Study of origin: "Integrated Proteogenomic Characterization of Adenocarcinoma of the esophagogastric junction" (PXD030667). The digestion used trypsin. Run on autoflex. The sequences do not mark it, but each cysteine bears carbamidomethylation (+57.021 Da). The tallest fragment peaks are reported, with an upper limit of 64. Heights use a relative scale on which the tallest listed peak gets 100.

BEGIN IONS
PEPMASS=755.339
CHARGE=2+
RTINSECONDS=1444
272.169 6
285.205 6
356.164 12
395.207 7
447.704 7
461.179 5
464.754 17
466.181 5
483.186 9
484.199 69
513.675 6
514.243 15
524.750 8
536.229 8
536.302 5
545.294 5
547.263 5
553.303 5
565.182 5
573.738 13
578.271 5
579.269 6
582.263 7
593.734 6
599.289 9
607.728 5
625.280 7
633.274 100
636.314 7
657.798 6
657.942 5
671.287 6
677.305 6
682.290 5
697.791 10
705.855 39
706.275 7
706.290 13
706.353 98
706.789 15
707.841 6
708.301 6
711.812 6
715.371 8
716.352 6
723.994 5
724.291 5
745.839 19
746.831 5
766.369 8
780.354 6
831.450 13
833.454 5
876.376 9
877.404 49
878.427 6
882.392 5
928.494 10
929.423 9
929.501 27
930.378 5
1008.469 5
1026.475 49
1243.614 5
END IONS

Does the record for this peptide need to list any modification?
Yes, namely phosphorylation on S12.

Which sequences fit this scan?
PAGEEPPAQPPS[Phospho]PR (confidence 99%)

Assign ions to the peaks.
272.169: y2+, 464.754: y9-H3PO4++, 484.199: b5+, 536.229: y4+, 578.271: y10++, 633.274: y5+, 671.287: y12++, 706.353: parent-H3PO4++, 746.831: parent-NH3++, 831.450: y8-H3PO4+, 877.404: b9+, 928.494: y9-H3PO4+, 929.423: y8+, 1008.469: y9-H2O+, 1026.475: y9+, 1243.614: y12-H3PO4+